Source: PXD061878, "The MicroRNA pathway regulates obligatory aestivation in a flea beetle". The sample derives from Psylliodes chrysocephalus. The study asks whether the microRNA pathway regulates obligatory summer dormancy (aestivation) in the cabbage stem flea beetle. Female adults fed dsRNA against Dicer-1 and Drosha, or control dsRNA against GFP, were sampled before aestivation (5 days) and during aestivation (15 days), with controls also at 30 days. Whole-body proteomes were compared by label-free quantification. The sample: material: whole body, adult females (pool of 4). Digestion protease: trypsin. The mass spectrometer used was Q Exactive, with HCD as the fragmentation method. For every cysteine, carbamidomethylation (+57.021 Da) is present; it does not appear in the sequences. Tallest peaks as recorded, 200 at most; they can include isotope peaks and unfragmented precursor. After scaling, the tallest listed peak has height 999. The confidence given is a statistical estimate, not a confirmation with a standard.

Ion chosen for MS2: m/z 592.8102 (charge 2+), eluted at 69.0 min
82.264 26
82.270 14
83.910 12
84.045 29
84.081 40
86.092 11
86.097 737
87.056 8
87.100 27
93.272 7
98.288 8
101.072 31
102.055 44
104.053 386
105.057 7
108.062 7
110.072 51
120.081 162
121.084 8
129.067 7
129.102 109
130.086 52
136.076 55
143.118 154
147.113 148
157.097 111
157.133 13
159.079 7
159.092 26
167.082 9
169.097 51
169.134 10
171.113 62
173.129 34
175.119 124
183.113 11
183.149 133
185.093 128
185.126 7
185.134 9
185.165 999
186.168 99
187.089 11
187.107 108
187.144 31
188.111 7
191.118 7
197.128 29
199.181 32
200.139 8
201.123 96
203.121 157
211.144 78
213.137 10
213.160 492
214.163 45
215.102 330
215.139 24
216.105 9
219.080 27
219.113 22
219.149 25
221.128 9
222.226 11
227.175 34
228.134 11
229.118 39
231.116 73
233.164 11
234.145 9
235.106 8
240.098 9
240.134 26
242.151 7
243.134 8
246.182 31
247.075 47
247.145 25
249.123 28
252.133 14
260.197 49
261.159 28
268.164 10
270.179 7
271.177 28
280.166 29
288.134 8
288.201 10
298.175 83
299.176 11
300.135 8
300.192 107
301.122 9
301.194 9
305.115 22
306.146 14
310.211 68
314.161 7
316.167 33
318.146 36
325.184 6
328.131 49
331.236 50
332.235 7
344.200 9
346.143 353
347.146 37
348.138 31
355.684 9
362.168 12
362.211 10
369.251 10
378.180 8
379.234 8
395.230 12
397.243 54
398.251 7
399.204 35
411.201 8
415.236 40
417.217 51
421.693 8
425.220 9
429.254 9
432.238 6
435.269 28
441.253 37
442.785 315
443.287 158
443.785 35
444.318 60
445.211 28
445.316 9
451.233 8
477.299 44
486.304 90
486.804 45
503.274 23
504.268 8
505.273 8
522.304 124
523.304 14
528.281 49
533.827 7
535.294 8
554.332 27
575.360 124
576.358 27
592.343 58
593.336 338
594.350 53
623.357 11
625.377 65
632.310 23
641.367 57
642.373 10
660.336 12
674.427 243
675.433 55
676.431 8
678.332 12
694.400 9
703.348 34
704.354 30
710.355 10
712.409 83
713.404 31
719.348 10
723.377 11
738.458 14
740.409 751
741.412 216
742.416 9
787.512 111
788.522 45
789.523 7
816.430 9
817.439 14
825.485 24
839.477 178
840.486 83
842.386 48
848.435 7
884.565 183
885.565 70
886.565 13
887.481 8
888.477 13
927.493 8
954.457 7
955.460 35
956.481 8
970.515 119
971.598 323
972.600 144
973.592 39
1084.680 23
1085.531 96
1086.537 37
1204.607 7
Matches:
* VDMVFASFIR (prob. 99%)
Modifications: none
Monoisotopic mass: 1183.6060 Da
Explained intensity: 33%
From protein: Pyruvate kinase (PSYICH_LOCUS8214, A0A9P0GF63)
Location: 276-285
Organism: Psylliodes chrysocephalus
Order not fixed by the main ion series: V1-D2, F5-A6
Annotation:
immonium L/I: 86.097
immonium L/I 13C: 87.100
immonium M: 104.053
immonium M 13C: 105.057
immonium F: 120.081
immonium F 13C: 121.084
y1+: 175.119
a2+: 187.107
a2+ 13C: 188.111
b2+: 215.102
b2+ 13C: 216.105
y2-NH3+: 271.177
internal-FAS-H2O: 288.134
y2+: 288.201
internal-FAS: 306.146
a3+: 318.146
b3-H2O+: 328.131
b3+: 346.143
b3+ 13C: 347.146
a4+: 417.217
y3+: 435.269
b4+: 445.211
y4-NH3+: 505.273
y4+: 522.304
y4+ 13C: 523.304
y6-NH3+: 723.377
y6+: 740.409
y6+ 13C: 741.412
y6+ 13C2: 742.416
y7+: 839.477
y7+ 13C: 840.486
y8+: 970.515
Apparently also in the isolation window: VISPIVMLAIK, 2+, precursor 592.38. Ions: y1+ 147.113, b2+ 213.160, y2+ 260.197, b3+ 300.192, y3+ 331.236, b4+ 397.243, y4+ 444.318, y5+ 575.360, y6+ 674.427, y7+ 787.512, y8+ 884.565, y9+ 971.598, y10+ 1084.680